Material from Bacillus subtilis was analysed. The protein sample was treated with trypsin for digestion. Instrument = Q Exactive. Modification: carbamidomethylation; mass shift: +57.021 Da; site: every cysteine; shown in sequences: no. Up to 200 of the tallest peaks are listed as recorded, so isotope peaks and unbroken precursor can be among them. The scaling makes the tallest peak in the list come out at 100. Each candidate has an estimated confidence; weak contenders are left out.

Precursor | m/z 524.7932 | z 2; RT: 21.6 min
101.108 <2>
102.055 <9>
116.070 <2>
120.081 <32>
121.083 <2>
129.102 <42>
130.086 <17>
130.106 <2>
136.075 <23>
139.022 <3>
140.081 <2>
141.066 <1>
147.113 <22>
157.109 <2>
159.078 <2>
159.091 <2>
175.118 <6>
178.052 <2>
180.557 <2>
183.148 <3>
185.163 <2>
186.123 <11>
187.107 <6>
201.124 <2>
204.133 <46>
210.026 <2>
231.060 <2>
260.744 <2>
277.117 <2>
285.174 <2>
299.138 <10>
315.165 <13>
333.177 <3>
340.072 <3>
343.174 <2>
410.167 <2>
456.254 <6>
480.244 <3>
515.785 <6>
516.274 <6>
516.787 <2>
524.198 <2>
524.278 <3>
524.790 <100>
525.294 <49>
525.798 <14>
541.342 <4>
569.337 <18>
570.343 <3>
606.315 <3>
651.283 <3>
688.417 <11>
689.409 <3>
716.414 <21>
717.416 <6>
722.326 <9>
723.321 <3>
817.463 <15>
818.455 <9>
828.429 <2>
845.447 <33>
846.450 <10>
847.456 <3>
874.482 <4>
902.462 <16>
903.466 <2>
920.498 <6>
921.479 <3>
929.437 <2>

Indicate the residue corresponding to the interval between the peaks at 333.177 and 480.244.
The gap is 147.067, which matches phenylalanine (F), residue mass 147.068.

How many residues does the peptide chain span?
Residues: 9.

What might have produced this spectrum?
  RGEILFEGK [99%]

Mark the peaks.
101.108 (immonium K); 102.055 (immonium E); 120.081 (immonium F); 121.083 (immonium F isotope); 129.102 (y1-H2O); 130.086 (y1-NH3); 130.106 (y1-H2O isotope); 147.113 (y1); 186.123 (y2-H2O); 187.107 (y2-NH3); 204.133 (y2); 277.117 (int(FE)); 285.174 (b5^2); 315.165 (y3-H2O); 333.177 (y3); 343.174 (b3); 456.254 (b4); 480.244 (y4); 515.785 (parent-H2O^2); 516.274 (parent-NH3^2); 524.790 (parent^2); 525.294 (parent^2 isotope); 525.798 (parent^2 2nd isotope); 541.342 (a5); 569.337 (b5); 570.343 (b5 isotope); 688.417 (a6); 716.414 (b6); 717.416 (b6 isotope); 828.429 (b7-NH3); 845.447 (b7); 846.450 (b7 isotope); 847.456 (b7 2nd isotope); 874.482 (y8-H2O); 902.462 (b8); 903.466 (b8 isotope)